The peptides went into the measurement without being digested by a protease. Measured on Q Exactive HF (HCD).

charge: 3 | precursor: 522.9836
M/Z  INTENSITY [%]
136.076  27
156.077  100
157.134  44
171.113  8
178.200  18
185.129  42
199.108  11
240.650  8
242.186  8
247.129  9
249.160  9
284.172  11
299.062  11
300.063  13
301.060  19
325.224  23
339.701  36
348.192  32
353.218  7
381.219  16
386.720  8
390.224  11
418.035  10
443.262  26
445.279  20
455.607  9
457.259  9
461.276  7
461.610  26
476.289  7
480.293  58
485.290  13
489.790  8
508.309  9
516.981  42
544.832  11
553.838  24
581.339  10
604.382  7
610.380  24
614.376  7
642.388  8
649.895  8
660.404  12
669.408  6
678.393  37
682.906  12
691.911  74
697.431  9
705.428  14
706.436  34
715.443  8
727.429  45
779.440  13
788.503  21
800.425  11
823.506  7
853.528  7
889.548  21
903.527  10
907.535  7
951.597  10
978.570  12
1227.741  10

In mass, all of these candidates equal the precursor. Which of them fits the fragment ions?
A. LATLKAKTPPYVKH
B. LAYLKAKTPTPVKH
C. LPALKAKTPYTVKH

B fits best. Matched b and y ions per candidate: 7 for A, 25 for B and 5 for C.

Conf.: confident, 99%
Fragment ions: 156.077 y1, 691.911 y12²⁺, 480.293 y4, 727.429 y13²⁺, 157.134 a2, 185.129 b2, 516.981 prec-H2O³⁺, 678.393 y6, 339.701 y6²⁺, 706.436 b13²⁺, 348.192 b3, 136.076 Imm-Y, 461.610 y12³⁺, 443.262 b4-H2O, 610.380 y11²⁺, 553.838 y10²⁺, 325.224 PVK internal, 788.503 b7, 889.548 b8, 445.279 b8²⁺, 381.219 y7-H2O²⁺, 485.290 b9-NH3²⁺, 779.440 y7, 682.906 y12-H2O²⁺, 978.570 y9, 660.404 b6, 199.108 TP internal, 390.224 y7²⁺, 544.832 y10-H2O²⁺, 284.172 y2, 581.339 y5, 697.431 b13-H2O²⁺, 242.186 LK internal, 240.650 y4²⁺, 171.113 TP-CO internal, 642.388 b12²⁺, 489.790 y9²⁺, 907.535 y8, 461.276 b4, 476.289 AYLK internal